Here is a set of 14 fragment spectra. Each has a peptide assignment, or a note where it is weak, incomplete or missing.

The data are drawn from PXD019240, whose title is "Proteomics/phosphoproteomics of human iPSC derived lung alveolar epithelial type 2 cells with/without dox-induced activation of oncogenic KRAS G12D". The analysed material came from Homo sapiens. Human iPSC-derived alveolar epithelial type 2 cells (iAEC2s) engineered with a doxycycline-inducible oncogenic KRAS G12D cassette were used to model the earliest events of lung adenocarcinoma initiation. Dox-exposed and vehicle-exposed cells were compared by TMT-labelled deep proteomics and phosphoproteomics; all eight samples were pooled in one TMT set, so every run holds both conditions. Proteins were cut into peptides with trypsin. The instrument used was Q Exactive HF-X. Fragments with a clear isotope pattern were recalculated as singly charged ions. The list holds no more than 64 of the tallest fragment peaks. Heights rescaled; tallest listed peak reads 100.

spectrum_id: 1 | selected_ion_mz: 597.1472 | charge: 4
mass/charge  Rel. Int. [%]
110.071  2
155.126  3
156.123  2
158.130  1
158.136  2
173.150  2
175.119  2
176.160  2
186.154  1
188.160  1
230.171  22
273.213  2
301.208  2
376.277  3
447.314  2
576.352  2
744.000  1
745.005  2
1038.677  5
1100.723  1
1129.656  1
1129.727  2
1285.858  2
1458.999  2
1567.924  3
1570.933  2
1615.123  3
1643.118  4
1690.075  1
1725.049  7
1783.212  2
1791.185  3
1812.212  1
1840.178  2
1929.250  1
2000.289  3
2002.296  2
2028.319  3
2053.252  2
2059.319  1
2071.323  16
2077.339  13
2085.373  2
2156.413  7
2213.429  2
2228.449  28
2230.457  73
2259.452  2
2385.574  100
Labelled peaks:
- 376.277: y1+ +K(+229.16)
- 447.314: y2+ +A
- 1100.723: y7+
- 2085.373: y13+
- 301.208: b1+ +(+229.16)-A
- 1285.858: b7+
- 1643.118: b8+ +K(+229.16)
- 273.213: a1+
- 1615.123: a8+
- 2385.574: precursor+
- 230.171: whole tag
Candidate: (+229.16)-AGAAK(+229.16)AK(+229.16)K(+229.16)PAGAAK(+229.16) - probable

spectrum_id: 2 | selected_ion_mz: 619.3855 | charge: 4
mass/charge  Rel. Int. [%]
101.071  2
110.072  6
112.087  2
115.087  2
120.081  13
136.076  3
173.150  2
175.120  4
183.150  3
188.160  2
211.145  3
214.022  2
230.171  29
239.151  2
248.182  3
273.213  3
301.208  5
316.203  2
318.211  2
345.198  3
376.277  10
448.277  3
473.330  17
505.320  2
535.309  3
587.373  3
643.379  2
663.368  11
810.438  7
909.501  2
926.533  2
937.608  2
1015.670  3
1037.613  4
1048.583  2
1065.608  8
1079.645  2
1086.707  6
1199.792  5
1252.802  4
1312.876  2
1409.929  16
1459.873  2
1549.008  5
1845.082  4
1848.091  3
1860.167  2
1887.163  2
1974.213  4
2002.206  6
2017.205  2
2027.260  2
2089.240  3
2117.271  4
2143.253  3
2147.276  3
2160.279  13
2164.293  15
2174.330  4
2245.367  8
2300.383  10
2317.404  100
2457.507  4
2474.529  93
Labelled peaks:
- 376.277: y1+ +K(+229.16)
- 473.330: y2+ +P
- 587.373: y3+ +N
- 1015.670: y5+ +AK(+229.16)
- 1086.707: y6+ +A
- 1199.792: y7+ +I
- 1312.876: y8+ +L
- 1409.929: y9+ +P
- 2027.260: y14+
- 2174.330: y15+ +F
- 301.208: b1+ +(+229.16)-A
- 448.277: b2+ +F
- 535.309: b3+ +S
- 663.368: b4+ +Q
- 810.438: b5+ +F
- 909.501: b6+ +V
- 1065.608: b7+ +R
- 1459.873: b11+
- 2002.206: b14+ +AK(+229.16)N
- 1549.008: y10-NH3+
- 1048.583: b7-NH3+
- 273.213: a1+
- 1037.613: a7+
- 1974.213: a14+
- 2474.529: precursor+
- 101.071: immonium Q
- 112.087: immonium R-NH3
- 120.081: immonium F
- 230.171: whole tag
Candidate: (+229.16)-AFSQFVRPLIAAK(+229.16)NPK(+229.16) - secure

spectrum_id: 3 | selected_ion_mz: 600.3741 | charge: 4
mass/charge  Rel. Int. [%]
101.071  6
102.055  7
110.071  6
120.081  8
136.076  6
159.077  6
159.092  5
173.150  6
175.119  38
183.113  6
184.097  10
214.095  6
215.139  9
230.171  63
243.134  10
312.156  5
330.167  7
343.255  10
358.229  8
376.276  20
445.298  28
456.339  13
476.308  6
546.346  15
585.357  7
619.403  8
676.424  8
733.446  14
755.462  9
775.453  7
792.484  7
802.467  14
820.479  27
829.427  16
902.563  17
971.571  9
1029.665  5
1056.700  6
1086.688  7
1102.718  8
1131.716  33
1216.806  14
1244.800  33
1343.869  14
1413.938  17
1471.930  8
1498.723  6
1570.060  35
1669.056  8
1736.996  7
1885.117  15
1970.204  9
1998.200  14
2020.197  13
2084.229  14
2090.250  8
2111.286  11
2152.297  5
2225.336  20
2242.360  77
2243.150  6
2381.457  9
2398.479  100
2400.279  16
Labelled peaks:
- 175.119: y1+ +R
- 1570.060: y9+
- 358.229: b1+ +(+229.16)-Q
- 585.357: b3+ +QV
- 829.427: b5+ +ED
- 1885.117: b10+
- 1998.200: b11+ +L
- 2111.286: b12+ +L
- 1970.204: a11+
- 2398.479: precursor+
- 101.071: immonium Q
- 102.055: immonium E
- 230.171: whole tag
Candidate: (+229.16)-QQVEDLK(+229.16)NK(+229.16)NLLLR - probable

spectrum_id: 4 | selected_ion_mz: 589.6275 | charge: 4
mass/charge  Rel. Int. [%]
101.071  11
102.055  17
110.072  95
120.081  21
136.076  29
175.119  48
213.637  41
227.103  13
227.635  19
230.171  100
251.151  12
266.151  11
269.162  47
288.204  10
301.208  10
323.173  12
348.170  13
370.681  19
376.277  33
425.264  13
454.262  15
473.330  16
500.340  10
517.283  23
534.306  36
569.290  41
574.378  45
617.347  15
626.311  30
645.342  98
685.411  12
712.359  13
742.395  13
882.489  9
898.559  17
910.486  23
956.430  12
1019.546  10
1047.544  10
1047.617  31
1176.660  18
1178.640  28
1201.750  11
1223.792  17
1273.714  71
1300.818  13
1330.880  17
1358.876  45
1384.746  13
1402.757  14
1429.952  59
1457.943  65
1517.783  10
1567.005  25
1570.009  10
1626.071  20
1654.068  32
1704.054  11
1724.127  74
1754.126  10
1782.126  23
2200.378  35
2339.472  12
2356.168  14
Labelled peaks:
- 376.277: y1+ +K(+229.16)
- 574.378: y3+ +PT
- 898.559: y6+ +PVQ
- 425.264: y11++++
- 1358.876: b6+
- 1457.943: b7+ +V
- 1654.068: b9+ +PV
- 1782.126: b10+ +Q
- 685.411: y4-NH3+
- 1330.880: a6+
- 1429.952: a7+
- 1626.071: a9+
- 1754.126: a10+
- 101.071: immonium Q
- 230.171: whole tag
Candidate: (+229.16)-K(+229.16)AQNTK(+229.16)VPVQPTK(+229.16) - probable

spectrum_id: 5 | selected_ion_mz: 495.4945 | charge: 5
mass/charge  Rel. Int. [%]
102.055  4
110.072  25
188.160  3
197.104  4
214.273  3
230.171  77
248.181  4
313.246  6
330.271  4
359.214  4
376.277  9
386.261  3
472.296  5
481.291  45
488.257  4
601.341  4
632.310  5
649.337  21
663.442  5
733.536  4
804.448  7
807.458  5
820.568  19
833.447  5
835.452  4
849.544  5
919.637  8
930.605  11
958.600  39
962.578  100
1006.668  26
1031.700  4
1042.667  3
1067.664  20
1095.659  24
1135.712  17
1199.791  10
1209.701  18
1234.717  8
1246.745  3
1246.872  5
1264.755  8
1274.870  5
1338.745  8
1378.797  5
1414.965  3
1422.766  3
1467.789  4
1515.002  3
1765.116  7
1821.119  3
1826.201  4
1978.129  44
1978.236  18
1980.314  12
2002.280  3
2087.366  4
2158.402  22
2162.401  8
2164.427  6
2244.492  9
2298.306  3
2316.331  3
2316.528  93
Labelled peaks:
- 376.277: y1+ +K(+229.16)
- 733.536: y2+ +K(+229.16)
- 820.568: y3+ +S
- 919.637: y4+ +V
- 1006.668: y5+ +S
- 1135.712: y6+ +E
- 1264.755: y7+ +E
- 1378.797: y8+ +N
- 472.296: b2+ +(+229.16)-LE
- 601.341: b3+ +E
- 958.600: b4+ +K(+229.16)
- 1095.659: b5+ +H
- 1209.701: b6+ +N
- 1338.745: b7+ +E
- 1467.789: b8+ +E
- 1246.745: y7-H2O+
- 930.605: a4+
- 1067.664: a5+
- 102.055: immonium E
- 110.072: immonium H
- 230.171: whole tag
Candidate: (+229.16)-LEEK(+229.16)HNEESVSK(+229.16)K(+229.16) - secure

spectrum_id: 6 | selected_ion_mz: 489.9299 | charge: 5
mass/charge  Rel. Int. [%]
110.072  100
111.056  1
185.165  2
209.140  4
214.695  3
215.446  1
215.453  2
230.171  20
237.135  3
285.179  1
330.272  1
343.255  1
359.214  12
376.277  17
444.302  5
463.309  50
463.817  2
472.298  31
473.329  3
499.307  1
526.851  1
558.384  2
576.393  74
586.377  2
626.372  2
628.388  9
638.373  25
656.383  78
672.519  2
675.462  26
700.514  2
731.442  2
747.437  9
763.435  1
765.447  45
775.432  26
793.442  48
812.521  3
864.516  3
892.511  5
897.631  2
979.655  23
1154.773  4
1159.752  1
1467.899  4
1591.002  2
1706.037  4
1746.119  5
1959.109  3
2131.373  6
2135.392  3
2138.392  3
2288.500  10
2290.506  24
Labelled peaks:
- 376.277: y1+ +K(+229.16)
- 473.329: y2+ +P
- 1154.773: y6+
- 1746.119: y12+
- 343.255: b1+ +(+229.16)-L
- 700.514: b2+ +K(+229.16)
- 672.519: a2+
- 230.171: whole tag
Candidate: (+229.16)-LK(+229.16)PGAPLRPK(+229.16)LNPK(+229.16) - probable

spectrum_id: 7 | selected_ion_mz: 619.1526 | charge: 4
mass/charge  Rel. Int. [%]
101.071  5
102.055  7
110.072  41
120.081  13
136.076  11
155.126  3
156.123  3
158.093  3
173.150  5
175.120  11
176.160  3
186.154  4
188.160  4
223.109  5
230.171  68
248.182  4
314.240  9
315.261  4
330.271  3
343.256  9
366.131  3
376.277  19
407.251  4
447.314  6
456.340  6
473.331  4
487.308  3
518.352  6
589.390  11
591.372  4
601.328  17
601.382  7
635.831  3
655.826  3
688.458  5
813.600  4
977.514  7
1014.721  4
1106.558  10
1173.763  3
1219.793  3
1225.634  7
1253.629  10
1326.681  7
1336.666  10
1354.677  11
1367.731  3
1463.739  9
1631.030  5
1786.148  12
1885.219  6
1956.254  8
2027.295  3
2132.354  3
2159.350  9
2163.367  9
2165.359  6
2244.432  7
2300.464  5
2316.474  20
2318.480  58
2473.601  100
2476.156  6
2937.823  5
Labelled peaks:
- 376.277: y1+ +K(+229.16)
- 447.314: y2+ +A
- 518.352: y3+ +A
- 589.390: y4+ +A
- 688.458: y5+ +V
- 343.256: b1+ +(+229.16)-L
- 456.340: b2+ +I
- 813.600: b3+ +K(+229.16)
- 1786.148: b10+
- 1885.219: b11+ +V
- 1956.254: b12+ +A
- 2027.295: b13+ +A
- 315.261: a1+
- 2473.601: precursor+
- 101.071: immonium Q
- 102.055: immonium E
- 230.171: whole tag
Candidate: (+229.16)-LIK(+229.16)ISGTQK(+229.16)EVAAAK(+229.16) - probable

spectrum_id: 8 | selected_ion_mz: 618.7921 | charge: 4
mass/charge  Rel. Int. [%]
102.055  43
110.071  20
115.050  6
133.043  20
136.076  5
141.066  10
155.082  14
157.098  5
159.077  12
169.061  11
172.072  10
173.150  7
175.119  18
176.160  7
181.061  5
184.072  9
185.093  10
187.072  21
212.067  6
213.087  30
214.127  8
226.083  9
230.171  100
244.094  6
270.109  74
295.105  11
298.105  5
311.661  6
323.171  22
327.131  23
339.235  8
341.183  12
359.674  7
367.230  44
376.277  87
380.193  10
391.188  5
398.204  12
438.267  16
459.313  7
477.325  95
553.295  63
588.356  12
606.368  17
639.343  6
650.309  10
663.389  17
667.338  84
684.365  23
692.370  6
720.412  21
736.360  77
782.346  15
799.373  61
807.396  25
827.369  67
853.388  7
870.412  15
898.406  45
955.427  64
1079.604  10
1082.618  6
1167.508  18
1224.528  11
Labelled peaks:
- 376.277: y1+ +K(+229.16)
- 477.325: y2+ +T
- 606.368: y3+ +E
- 663.389: y4+ +G
- 720.412: y5+ +G
- 367.230: b1+ +(+229.16)-H
- 438.267: b2+ +A
- 553.295: b3+ +D
- 667.338: b4+ +N
- 827.369: b5+ +C(+57.02)
- 898.406: b6+ +A
- 955.427: b7+ +G
- 1167.508: b9+ +PD
- 1224.528: b10+ +G
- 459.313: y2-H2O+
- 588.356: y3-H2O+
- 650.309: b4-NH3+
- 339.235: a1+
- 639.343: a4+
- 799.373: a5+
- 870.412: a6+
- 115.050: int(GG)
- 155.082: int(GP)
- 157.098: int(GV)
- 159.077: int(AD-CO)
- 172.072: int(NG)
- 185.093: int(PD-CO)
- 187.072: int(AD)
- 213.087: int(PD)
- 226.083: int(EN-H2O)
- 244.094: int(EN)
- 270.109: int(GPD)
- 327.131: int(GPDG)
- 102.055: immonium E
- 110.071: immonium H
- 133.043: immonium C(cam)
- 230.171: whole tag
Candidate: (+229.16)-HADNC(+57.02)AGPDGVEGENGGETK(+229.16) - secure

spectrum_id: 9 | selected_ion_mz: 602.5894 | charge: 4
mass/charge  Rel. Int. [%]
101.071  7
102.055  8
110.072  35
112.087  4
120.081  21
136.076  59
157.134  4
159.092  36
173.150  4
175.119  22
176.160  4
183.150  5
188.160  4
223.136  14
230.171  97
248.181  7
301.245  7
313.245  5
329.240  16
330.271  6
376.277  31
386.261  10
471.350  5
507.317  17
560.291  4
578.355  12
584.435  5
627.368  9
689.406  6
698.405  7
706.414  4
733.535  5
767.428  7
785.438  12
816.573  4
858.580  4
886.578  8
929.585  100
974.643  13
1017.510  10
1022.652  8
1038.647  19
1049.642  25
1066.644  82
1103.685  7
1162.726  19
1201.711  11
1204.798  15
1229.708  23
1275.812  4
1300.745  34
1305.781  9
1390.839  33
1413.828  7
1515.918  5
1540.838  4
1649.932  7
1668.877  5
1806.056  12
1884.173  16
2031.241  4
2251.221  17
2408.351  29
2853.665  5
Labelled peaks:
- 175.119: y1+ +R
- 223.136: y3++ +NR
- 560.291: y4+ +D
- 1017.510: y9+
- 886.578: b4+
- 1049.642: b5+ +Y
- 1162.726: b6+ +L
- 1275.812: b7+ +I
- 1390.839: b8+ +D
- 858.580: a4+
- 102.055: immonium E
- 112.087: immonium R-NH3
- 136.076: immonium Y
- 230.171: whole tag
Candidate: (+229.16)-EGK(+229.16)LYLIDLAGSEDNRR - secure

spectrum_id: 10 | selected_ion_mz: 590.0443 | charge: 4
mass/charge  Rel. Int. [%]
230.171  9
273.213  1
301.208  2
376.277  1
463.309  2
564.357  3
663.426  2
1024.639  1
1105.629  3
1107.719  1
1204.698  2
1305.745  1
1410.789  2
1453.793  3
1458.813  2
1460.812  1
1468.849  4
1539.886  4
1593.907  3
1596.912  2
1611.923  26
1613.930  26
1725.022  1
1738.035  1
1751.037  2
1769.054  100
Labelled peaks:
- 230.171: whole tag
Candidate: (+229.16)-TNGM(+15.99)C(+57.02)SVC(+57.02)YK(+229.16)EHLQR - uncertain

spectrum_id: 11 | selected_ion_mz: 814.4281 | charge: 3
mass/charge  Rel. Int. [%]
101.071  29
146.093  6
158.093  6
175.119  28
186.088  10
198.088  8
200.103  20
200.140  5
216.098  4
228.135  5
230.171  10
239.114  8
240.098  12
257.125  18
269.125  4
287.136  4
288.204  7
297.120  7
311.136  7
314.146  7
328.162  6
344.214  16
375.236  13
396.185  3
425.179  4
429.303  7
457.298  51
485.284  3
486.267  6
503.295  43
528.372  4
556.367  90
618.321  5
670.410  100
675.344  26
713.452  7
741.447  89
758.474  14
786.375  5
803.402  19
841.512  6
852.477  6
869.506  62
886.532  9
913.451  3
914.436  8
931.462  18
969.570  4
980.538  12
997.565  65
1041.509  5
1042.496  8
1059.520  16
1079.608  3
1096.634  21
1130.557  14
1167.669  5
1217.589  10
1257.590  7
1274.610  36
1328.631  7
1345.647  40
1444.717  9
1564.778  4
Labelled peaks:
- 175.119: y1+ +R
- 288.204: y2+ +I
- 375.236: y3+ +S
- 503.295: y4+ +Q
- 618.321: y5+ +D
- 675.344: y6+ +G
- 803.402: y7+ +Q
- 931.462: y8+ +Q
- 1059.520: y9+ +Q
- 1130.557: y10+ +A
- 1217.589: y11+ +S
- 1274.610: y12+ +G
- 1345.647: y13+ +A
- 1444.717: y14+ +V
- 344.214: b1+ +(+229.16)-N
- 457.298: b2+ +L
- 556.367: b3+ +V
- 670.410: b4+ +N
- 741.447: b5+ +A
- 869.506: b6+ +Q
- 997.565: b7+ +Q
- 1096.634: b8+ +V
- 1167.669: b9+ +A
- 158.093: y1-NH3+
- 485.284: y4-H2O+
- 486.267: y4-NH3+
- 786.375: y7-NH3+
- 913.451: y8-H2O+
- 914.436: y8-NH3+
- 1041.509: y9-H2O+
- 1042.496: y9-NH3+
- 1257.590: y12-NH3+
- 1328.631: y13-NH3+
- 852.477: b6-NH3+
- 980.538: b7-NH3+
- 1079.608: b8-NH3+
- 429.303: a2+
- 528.372: a3+
- 713.452: a5+
- 841.512: a6+
- 969.570: a7+
- 186.088: int(NA)
- 198.088: int(QS-H2O)
- 200.103: int(AQ)
- 200.140: int(QV-CO)
- 216.098: int(QS)
- 228.135: int(QV)
- 257.125: int(QQ)
- 269.125: int(SAQ-H2O)
- 287.136: int(SAQ)
- 314.146: int(NAQ)
- 328.162: int(AQQ)
- 101.071: immonium Q
- 230.171: whole tag
Candidate: (+229.16)-NLVNAQQVAGSAQQQGDQSIR - secure

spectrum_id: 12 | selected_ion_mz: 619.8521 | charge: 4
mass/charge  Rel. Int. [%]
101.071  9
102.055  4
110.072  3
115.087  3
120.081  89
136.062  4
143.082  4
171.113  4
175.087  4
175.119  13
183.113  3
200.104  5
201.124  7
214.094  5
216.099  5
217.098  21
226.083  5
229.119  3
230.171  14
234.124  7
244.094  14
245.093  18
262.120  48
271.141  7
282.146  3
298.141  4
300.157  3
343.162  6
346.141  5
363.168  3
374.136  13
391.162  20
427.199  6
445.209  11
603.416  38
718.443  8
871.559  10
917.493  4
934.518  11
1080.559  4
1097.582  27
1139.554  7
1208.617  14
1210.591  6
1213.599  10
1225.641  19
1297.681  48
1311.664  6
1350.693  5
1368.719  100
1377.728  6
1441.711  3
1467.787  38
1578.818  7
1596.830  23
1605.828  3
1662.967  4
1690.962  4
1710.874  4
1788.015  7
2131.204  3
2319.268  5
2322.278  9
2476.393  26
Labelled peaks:
- 175.119: y1+ +R
- 871.559: y5+
- 1377.728: b8+
- 1605.828: b10+ +VE
- 2476.393: precursor+
- 101.071: immonium Q
- 102.055: immonium E
- 230.171: whole tag
Candidate: (+229.16)-K(+229.16)TEESESQVEPEIK(+229.16)R - uncertain

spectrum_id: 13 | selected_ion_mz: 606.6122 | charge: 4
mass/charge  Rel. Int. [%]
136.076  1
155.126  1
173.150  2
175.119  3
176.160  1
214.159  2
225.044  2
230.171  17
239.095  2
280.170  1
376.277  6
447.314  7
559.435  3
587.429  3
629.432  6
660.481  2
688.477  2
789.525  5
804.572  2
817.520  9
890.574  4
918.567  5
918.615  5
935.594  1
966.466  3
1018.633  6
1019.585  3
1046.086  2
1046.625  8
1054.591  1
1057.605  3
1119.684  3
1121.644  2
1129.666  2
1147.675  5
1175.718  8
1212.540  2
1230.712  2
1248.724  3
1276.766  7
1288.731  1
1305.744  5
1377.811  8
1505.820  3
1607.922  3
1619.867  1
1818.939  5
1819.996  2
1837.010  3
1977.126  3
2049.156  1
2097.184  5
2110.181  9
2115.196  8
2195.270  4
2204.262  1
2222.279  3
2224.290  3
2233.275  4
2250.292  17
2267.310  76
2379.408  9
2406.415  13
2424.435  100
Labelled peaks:
- 376.277: y1+ +K(+229.16)
- 447.314: y2+ +A
- 804.572: y3+ +K(+229.16)
- 918.615: y4+ +N
- 1175.718: y7+ +GAE
- 1276.766: y8+ +T
- 1377.811: y9+ +T
- 1837.010: y13+
- 587.429: b1+ +(+229.16)-K(+229.16)
- 688.477: b2+ +T
- 817.520: b3+ +E
- 918.567: b4+ +T
- 1046.625: b5+ +Q
- 1147.675: b6+ +T
- 1248.724: b7+ +T
- 1305.744: b8+ +G
- 1505.820: b10+ +AE
- 1619.867: b11+ +N
- 1977.126: b12+ +K(+229.16)
- 1819.996: y13-NH3+
- 1129.666: b6-H2O+
- 1230.712: b7-H2O+
- 559.435: a1+
- 660.481: a2+
- 789.525: a3+
- 890.574: a4+
- 1018.633: a5+
- 1119.684: a6+
- 230.171: whole tag
Candidate: (+229.16)-K(+229.16)TETQTTGAENK(+229.16)AK(+229.16) - secure

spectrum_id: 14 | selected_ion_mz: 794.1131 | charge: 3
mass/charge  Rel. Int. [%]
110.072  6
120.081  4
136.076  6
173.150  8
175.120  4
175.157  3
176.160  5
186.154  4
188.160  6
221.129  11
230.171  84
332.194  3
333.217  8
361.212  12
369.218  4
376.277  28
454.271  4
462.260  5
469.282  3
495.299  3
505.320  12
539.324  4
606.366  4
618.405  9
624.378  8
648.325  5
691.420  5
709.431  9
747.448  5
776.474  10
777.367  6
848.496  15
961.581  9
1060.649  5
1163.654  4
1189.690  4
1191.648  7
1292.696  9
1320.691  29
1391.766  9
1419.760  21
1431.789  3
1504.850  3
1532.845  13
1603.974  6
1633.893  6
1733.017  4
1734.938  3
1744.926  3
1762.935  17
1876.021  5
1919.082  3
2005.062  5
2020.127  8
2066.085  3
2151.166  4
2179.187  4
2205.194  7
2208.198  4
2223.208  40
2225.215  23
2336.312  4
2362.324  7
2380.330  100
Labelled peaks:
- 376.277: y1+ +K(+229.16)
- 505.320: y2+ +E
- 618.405: y3+ +I
- 747.448: y4+ +E
- 848.496: y5+ +T
- 961.581: y6+ +I
- 1060.649: y7+ +V
- 1189.690: y8+ +E
- 1603.974: y10+ +GK(+229.16)
- 1733.017: y11+ +E
- 1919.082: y13+ +GE
- 2020.127: y14+ +T
- 361.212: b1+ +(+229.16)-M
- 462.260: b2+ +T
- 648.325: b4+ +GE
- 777.367: b5+ +E
- 1191.648: b7+ +GK(+229.16)
- 1320.691: b8+ +E
- 1419.760: b9+ +V
- 1532.845: b10+ +I
- 1633.893: b11+ +T
- 1762.935: b12+ +E
- 1876.021: b13+ +I
- 2005.062: b14+ +E
- 1744.926: b12-H2O+
- 333.217: a1+
- 1163.654: a7+
- 1292.696: a8+
- 1391.766: a9+
- 1504.850: a10+
- 1734.938: a12+
- 2380.330: precursor+
- 230.171: whole tag
Candidate: (+229.16)-MTGEEGK(+229.16)EVITEIEK(+229.16) - secure